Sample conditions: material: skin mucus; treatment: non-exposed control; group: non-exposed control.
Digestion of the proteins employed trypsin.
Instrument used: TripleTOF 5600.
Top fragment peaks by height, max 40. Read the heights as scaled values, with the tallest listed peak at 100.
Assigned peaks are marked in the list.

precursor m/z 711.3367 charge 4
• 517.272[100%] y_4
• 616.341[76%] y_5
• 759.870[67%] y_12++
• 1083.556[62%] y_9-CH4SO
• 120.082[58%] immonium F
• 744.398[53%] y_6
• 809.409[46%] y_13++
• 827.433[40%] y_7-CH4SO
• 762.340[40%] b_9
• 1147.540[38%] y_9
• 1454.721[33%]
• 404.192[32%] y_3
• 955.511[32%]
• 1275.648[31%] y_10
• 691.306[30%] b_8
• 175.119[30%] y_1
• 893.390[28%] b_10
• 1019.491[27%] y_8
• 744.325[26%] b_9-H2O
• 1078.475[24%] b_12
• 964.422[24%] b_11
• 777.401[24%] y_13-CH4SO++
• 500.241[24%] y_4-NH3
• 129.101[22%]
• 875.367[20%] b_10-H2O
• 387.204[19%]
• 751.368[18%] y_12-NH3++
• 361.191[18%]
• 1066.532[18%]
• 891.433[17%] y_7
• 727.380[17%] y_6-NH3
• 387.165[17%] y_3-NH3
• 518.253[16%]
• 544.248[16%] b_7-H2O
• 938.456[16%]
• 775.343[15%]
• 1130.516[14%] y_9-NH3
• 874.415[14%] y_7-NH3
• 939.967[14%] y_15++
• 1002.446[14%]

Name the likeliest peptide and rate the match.
1. AGAGSFAEAMANFVNEKQQM(+15.99)QVLNDR (prob. 99%)

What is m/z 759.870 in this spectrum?
That's y_12++ at m/z 759.870, in other words the last 12 residues (NEKQQMQVLNDR), charge 2+.

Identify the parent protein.
Keratin, type I cytoskeletal 47 kDa-like (LOC109084359, A0A9Q9ZTI9), residues 120 to 145; number of other genes with the same peptide: 10.